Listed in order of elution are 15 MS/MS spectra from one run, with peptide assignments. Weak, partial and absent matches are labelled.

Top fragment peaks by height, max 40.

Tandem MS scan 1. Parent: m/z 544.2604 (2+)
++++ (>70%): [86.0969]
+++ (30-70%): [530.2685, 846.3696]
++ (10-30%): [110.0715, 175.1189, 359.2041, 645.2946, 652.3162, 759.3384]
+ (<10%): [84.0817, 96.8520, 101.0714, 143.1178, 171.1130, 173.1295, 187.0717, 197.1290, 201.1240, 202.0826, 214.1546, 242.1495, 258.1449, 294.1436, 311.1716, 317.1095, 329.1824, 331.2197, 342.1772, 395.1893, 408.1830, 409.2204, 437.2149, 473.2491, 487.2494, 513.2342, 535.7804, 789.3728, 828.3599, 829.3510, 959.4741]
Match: AGISNDGNPSR [99%]
Annotated peaks:
| m/z | ion |
|---|---|
| 86.0969 | Imm-L/I |
| 846.3696 | y8 |
| 530.2685 | y5 |
| 359.2041 | y3 |
| 759.3384 | y7 |
| 645.2946 | y6 |
| 175.1189 | y1 |
| 143.1178 | internal GI-28 |
| 242.1495 | b3 |
| 201.1240 | internal IS |
| 829.3510 | y8-17 |
| 473.2491 | y4 |
| 342.1772 | y3-17 |
| 171.1130 | internal GI |
| 828.3599 | y8-18 |
| 101.0714 | a2 |
| 258.1449 | internal GIS |
| 329.1824 | b4 |
| 311.1716 | b4-18 |
| 317.1095 | internal SND |
| 202.0826 | internal SN |
| 173.1295 | internal IS-28 |
| 214.1546 | a3 |

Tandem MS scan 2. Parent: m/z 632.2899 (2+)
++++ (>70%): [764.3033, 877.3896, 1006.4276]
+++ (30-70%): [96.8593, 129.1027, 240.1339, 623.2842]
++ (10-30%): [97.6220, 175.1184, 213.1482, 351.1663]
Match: EKEISEDEER [90%]
Annotated peaks:
| m/z | ion |
|---|---|
| 764.3033 | y6 |
| 877.3896 | y7 |
| 1006.4276 | y8 |
| 623.2842 | p-18^2+ |
| 240.1339 | b2-18 |
| 175.1184 | y1 |

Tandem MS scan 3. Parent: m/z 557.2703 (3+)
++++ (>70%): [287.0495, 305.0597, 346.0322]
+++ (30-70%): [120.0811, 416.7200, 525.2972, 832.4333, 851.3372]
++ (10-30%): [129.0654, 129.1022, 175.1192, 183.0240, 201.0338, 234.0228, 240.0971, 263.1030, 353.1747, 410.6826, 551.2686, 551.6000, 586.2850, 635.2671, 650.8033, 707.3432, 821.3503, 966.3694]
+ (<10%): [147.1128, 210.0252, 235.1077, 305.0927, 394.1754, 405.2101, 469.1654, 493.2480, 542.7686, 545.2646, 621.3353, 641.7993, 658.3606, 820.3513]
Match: QQIESHDPNKVC(cam)SK [99%]
Annotated peaks:
| m/z | ion |
|---|---|
| 832.4333 | y7 |
| 416.7200 | y7^2+ |
| 551.6000 | p-17^3+ |
| 410.6826 | b7-18^2+ |
| 650.8033 | y11^2+ |
| 551.2686 | p-18^3+ |
| 821.3503 | b7-17 |
| 586.2850 | b5 |
| 707.3432 | y12^2+ |
| 129.1022 | y1-18 |
| 353.1747 | b6-18^2+ |
| 240.0971 | b2-17 |
| 493.2480 | y4 |
| 147.1128 | y1 |
| 820.3513 | b7-18 |
| 542.7686 | y9^2+ |
| 394.1754 | y3 |
| 621.3353 | y5 |
| 469.1654 | internal ESHD |
| 641.7993 | y11-18^2+ |

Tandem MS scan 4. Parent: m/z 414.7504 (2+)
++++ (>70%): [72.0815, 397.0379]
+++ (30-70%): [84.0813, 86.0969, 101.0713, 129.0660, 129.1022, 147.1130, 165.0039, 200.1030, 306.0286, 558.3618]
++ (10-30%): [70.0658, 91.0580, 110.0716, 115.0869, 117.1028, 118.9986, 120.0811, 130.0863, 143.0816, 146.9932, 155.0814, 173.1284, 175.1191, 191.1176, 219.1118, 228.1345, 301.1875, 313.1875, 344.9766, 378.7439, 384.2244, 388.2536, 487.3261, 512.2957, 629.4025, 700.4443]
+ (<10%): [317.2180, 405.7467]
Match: GAAAAVAAVK [99%]
Annotated peaks:
| m/z | ion |
|---|---|
| 72.0815 | Imm-V |
| 101.0713 | a2 |
| 129.0660 | b2 |
| 200.1030 | b3 |
| 84.0813 | Imm-K-17 |
| 129.1022 | y1-18 |
| 147.1130 | y1 |
| 558.3618 | y6 |
| 629.4025 | y7 |
| 313.1875 | internal AAAV |
| 130.0863 | y1-17 |
| 487.3261 | y5 |
| 388.2536 | y4 |
| 700.4443 | y8 |
| 405.7467 | p-18^2+ |
| 317.2180 | y3 |

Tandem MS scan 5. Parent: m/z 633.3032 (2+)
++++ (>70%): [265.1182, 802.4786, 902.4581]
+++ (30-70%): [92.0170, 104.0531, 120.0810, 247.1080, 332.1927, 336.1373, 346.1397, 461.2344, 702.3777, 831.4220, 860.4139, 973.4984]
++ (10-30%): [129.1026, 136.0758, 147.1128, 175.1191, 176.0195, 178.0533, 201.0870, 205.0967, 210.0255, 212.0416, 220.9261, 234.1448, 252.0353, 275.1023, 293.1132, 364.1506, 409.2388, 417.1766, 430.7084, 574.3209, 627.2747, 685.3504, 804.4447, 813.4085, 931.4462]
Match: EYAAEQIEGQK [99%]
Annotated peaks:
| m/z | ion |
|---|---|
| 265.1182 | a2 |
| 902.4581 | y8 |
| 831.4220 | y7 |
| 346.1397 | b3-18 |
| 973.4984 | y9 |
| 702.3777 | y6 |
| 461.2344 | y4 |
| 332.1927 | y3 |
| 293.1132 | b2 |
| 574.3209 | y5 |
| 136.0758 | Imm-Y |
| 685.3504 | y6-17 |
| 129.1026 | y1-18 |
| 275.1023 | b2-18 |
| 147.1128 | y1 |
| 201.0870 | internal AE |
| 417.1766 | b4-18 |
| 364.1506 | b3 |
| 813.4085 | y7-18 |

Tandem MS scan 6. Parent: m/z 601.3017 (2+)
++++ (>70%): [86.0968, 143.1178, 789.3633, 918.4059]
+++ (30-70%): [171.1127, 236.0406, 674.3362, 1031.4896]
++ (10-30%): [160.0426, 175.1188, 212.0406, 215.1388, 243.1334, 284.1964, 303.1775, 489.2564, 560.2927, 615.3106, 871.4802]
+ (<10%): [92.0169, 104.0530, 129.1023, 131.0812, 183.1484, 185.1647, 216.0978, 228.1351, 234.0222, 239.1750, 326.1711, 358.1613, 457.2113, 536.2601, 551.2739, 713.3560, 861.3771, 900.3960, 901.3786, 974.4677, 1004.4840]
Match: AVIEDNAWQR [99%]
Annotated peaks:
| m/z | ion |
|---|---|
| 86.0968 | Imm-L/I |
| 918.4059 | y7 |
| 143.1178 | a2 |
| 789.3633 | y6 |
| 1031.4896 | y8 |
| 171.1127 | b2 |
| 674.3362 | y5 |
| 243.1334 | internal IE |
| 215.1388 | internal IE-28 |
| 489.2564 | y3 |
| 175.1188 | y1 |
| 560.2927 | y4 |
| 284.1964 | b3 |
| 303.1775 | y2 |
| 901.3786 | y7-17 |
| 900.3960 | y7-18 |
| 358.1613 | internal IED |

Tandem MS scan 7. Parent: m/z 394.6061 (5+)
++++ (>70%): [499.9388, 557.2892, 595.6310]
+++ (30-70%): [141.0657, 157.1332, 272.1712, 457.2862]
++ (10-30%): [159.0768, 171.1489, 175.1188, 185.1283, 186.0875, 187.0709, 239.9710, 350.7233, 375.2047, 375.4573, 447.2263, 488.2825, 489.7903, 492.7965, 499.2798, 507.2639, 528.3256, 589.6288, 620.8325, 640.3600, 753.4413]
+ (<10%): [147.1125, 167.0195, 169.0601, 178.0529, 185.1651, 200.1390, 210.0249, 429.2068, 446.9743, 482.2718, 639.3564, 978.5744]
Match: LADGDTRPGREC(cam)IAGKPR [90%]
Annotated peaks:
| m/z | ion |
|---|---|
| 499.9388 | y13^3+ |
| 595.6310 | y16^3+ |
| 557.2892 | y15^3+ |
| 272.1712 | y2 |
| 157.1332 | a2 |
| 457.2862 | y4 |
| 620.8325 | y11^2+ |
| 175.1188 | y1 |
| 528.3256 | y5 |
| 159.0768 | internal AD-28 |
| 185.1283 | b2 |
| 187.0709 | internal AD |

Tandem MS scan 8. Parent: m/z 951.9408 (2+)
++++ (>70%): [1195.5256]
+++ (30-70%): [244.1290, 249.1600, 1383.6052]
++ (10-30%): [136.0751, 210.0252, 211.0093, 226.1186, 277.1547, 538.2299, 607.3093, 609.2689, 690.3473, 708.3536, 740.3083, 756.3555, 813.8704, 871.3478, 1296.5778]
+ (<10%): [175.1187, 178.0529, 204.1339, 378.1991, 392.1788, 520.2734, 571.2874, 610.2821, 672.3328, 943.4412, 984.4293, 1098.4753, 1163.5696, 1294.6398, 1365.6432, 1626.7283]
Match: YIDKSTPNLMMAC(cam)SSGK [99%]
Annotated peaks:
| m/z | ion |
|---|---|
| 1195.5256 | y11 |
| 1383.6052 | y13 |
| 249.1600 | a2 |
| 244.1290 | internal DK |
| 1296.5778 | y12 |
| 609.2689 | y6 |
| 740.3083 | y7 |
| 756.3555 | y14^2+ |
| 690.3473 | b6-18 |
| 538.2299 | y5 |
| 813.8704 | y15^2+ |
| 708.3536 | b6 |
| 277.1547 | b2 |
| 871.3478 | y8 |
| 136.0751 | Imm-Y |
| 607.3093 | b5 |
| 520.2734 | b4 |
| 392.1788 | b3 |
| 378.1991 | y4 |
| 1365.6432 | b12 |
| 1626.7283 | y15 |
| 1163.5696 | b10 |
| 943.4412 | p-17^2+ |
| 984.4293 | y9 |
| 1098.4753 | y10 |
| 204.1339 | y2 |

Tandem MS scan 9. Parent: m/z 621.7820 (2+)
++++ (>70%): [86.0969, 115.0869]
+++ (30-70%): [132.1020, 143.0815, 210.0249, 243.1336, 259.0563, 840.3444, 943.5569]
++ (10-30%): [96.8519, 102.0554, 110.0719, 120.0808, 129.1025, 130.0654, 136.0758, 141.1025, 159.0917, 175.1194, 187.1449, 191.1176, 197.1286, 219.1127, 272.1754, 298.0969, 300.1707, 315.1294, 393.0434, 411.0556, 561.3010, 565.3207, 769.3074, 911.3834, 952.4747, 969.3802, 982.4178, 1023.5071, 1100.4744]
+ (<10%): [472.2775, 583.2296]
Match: AAGDLC(cam)HWAEL [99%]
Annotated peaks:
| m/z | ion |
|---|---|
| 86.0969 | Imm-L/I |
| 115.0869 | a2 |
| 143.0815 | b2 |
| 243.1336 | y2-18 |
| 132.1020 | y1 |
| 982.4178 | b9 |
| 102.0554 | Imm-E |
| 110.0719 | Imm-H |
| 159.0917 | Imm-W |
| 298.0969 | internal C(cam)H |
| 911.3834 | b8 |
| 1100.4744 | y9 |
| 315.1294 | b4 |

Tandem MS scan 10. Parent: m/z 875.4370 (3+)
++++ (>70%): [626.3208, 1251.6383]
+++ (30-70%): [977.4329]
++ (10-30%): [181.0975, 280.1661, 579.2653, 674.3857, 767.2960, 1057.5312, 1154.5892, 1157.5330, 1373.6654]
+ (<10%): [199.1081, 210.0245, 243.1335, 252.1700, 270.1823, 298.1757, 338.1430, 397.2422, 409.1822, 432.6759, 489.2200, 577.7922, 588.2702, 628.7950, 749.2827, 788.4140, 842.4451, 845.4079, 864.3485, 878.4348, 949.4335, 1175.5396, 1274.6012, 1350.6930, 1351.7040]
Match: AEHAADGDPLPTVVPPGPDNPLGPYK [90%]
Annotated peaks:
| m/z | ion |
|---|---|
| 1251.6383 | y12 |
| 626.3208 | y12^2+ |
| 977.4329 | b10 |
| 767.2960 | b8 |
| 1154.5892 | y11 |
| 181.0975 | internal PT-18 |
| 1057.5312 | y10 |
| 280.1661 | internal PTV-18 |
| 1373.6654 | b14 |
| 1157.5330 | b12-18 |
| 579.2653 | b12-18^2+ |
| 674.3857 | y6 |
| 298.1757 | internal PTV |
| 577.7922 | y11^2+ |
| 628.7950 | b13-18^2+ |
| 397.2422 | internal PTVV |
| 1175.5396 | b12 |
| 432.6759 | b9^2+ |
| 949.4335 | a10 |
| 1274.6012 | b13 |
| 489.2200 | b10^2+ |
| 864.3485 | b9 |
| 588.2702 | b12^2+ |
| 1351.7040 | y13 iso1 |
| 1350.6930 | y13 |
| 199.1081 | internal PT |
| 338.1430 | b3 |
| 749.2827 | b8-18 |
| 409.1822 | b4 |

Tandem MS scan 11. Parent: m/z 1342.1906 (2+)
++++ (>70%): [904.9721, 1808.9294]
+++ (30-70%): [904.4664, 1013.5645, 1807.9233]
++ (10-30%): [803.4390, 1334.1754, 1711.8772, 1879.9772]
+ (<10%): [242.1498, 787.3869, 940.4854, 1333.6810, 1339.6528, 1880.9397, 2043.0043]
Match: QIATLDYAPPFQMGHPLPFELAAR [60%]; or another sequence or form [40%]
Annotated peaks:
| m/z | ion |
|---|---|
| 1808.9294 | y16 iso1 |
| 1807.9233 | y16 |
| 1013.5645 | y9 |
| 904.4664 | y16^2+ |
| 803.4390 | y7 |
| 1880.9397 | b17 |
| 1333.6810 | p-17^2+ |
| 242.1498 | b2 |
| 787.3869 | b7-18 |

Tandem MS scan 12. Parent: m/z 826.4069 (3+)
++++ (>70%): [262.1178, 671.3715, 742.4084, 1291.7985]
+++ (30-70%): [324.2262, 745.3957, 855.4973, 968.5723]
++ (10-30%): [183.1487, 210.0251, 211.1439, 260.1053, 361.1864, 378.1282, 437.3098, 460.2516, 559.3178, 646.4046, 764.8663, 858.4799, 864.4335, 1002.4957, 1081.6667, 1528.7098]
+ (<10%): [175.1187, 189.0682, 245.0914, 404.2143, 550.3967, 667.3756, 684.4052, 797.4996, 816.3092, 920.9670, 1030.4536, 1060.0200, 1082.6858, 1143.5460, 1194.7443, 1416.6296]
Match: MGAVDYIAKPFDHDEMLQAVAR [90%]
Annotated peaks:
| m/z | ion |
|---|---|
| 260.1053 | b3 |
| 764.8663 | y13^2+ |
| 1528.7098 | y13 |
| 1002.4957 | y17^2+ |
| 864.4335 | y15^2+ |
| 1143.5460 | b21-17^2+ |
| 920.9670 | y16^2+ |
| 189.0682 | b2 |
| 175.1187 | y1 |
| 1060.0200 | y18^2+ |
Likely interfering peptide: LTPSNC(cam)DELLFDDVIWVNQAK (3+, m/z 826.41): y4 460.2516, y5 559.3178, y6 745.3957, y7 858.4799, b9 1030.4536

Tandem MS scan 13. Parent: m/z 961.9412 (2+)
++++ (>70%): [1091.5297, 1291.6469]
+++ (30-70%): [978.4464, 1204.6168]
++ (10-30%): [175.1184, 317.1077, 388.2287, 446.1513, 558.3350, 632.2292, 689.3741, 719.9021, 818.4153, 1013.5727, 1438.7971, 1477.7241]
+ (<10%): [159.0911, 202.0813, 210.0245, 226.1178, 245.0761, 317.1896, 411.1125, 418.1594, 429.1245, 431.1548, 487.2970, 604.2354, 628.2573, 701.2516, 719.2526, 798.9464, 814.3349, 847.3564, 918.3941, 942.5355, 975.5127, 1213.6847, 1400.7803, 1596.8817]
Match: SNDEWSILC(cam)EMAVAAAR [99%]
Annotated peaks:
| m/z | ion |
|---|---|
| 1091.5297 | y10 |
| 1291.6469 | y12 |
| 978.4464 | y9 |
| 1204.6168 | y11 |
| 1477.7241 | y13 |
| 388.2287 | y4 |
| 818.4153 | y8 |
| 446.1513 | b4 |
| 317.1077 | b3 |
| 175.1184 | y1 |
| 689.3741 | y7 |
| 558.3350 | y6 |
| 632.2292 | b5 |
| 487.2970 | y5 |
| 159.0911 | Imm-W |
| 317.1896 | y3 |
| 202.0813 | b2 |
| 429.1245 | b4-17 |
| 604.2354 | a5 |
| 814.3349 | b7-18 |
| 245.0761 | internal DE |
| 701.2516 | b6-18 |
| 431.1548 | internal DEW |

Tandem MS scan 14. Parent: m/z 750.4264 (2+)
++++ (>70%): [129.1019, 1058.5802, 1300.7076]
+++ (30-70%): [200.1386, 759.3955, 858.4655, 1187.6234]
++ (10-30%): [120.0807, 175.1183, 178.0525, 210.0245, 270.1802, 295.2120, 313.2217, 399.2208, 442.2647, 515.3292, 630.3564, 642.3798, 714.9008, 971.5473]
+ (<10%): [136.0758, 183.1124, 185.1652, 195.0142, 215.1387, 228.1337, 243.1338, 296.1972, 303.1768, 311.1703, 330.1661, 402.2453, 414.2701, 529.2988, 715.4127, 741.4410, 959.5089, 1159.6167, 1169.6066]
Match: AKLESLVEDLVQR [99%]
Annotated peaks:
| m/z | ion |
|---|---|
| 1300.7076 | y11 |
| 1058.5802 | y9 |
| 1187.6234 | y10 |
| 858.4655 | y7 |
| 200.1386 | b2 |
| 759.3955 | y6 |
| 971.5473 | y8 |
| 313.2217 | b3 |
| 515.3292 | y4 |
| 295.2120 | b3-18 |
| 175.1183 | y1 |
| 714.9008 | y12^2+ |
| 630.3564 | y5 |
| 442.2647 | b4 |
| 642.3798 | b6 |
| 741.4410 | b7 |
| 402.2453 | y3 |
| 303.1768 | y2 |
| 1169.6066 | y10-18 |
| 228.1337 | internal VQ |
| 243.1338 | internal LE |
| 296.1972 | b3-17 |
| 529.2988 | b5 |
| 215.1387 | internal LE-28 |
| 330.1661 | internal LES |
| 414.2701 | a4 |
| 183.1124 | b2-17 |

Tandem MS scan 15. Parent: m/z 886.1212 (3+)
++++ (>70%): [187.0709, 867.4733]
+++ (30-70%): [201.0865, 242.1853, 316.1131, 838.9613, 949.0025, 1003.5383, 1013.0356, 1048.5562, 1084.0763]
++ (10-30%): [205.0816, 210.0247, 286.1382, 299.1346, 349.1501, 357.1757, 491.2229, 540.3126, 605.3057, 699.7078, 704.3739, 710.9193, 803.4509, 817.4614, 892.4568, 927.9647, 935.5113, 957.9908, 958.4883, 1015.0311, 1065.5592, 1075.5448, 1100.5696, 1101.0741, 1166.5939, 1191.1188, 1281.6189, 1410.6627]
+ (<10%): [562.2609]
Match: LKPSNPAELDKLLDAAGYQAAVDAEG [90%]
Annotated peaks:
| m/z | ion |
|---|---|
| 867.4733 | b17^2+ |
| 187.0709 | y2-18 |
| 949.0025 | b18^2+ |
| 1084.0763 | b21^2+ |
| 201.0865 | internal AE |
| 1048.5562 | b20^2+ |
| 1013.0356 | b19^2+ |
| 316.1131 | internal DAE |
| 838.9613 | b16^2+ |
| 242.1853 | b2 |
| 286.1382 | internal AVD |
| 205.0816 | y2 |
| 1075.5448 | b21-17^2+ |
| 1065.5592 | b10 |
| 540.3126 | b5 |
| 1191.1188 | b23^2+ |
| 299.1346 | internal PSN |
| 357.1757 | internal AAVD |
| 349.1501 | internal GYQ |
| 803.4509 | b15^2+ |

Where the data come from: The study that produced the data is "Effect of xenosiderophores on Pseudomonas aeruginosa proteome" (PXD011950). Organism of origin: Pseudomonas aeruginosa PAO1. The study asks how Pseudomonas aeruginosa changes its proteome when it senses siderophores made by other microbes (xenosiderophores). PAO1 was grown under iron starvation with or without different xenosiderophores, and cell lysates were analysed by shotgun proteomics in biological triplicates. The sample: strain: PAO1; material: cell lysate; medium: iron-starvation medium. The protease here was trypsin. Instrument = Q Exactive.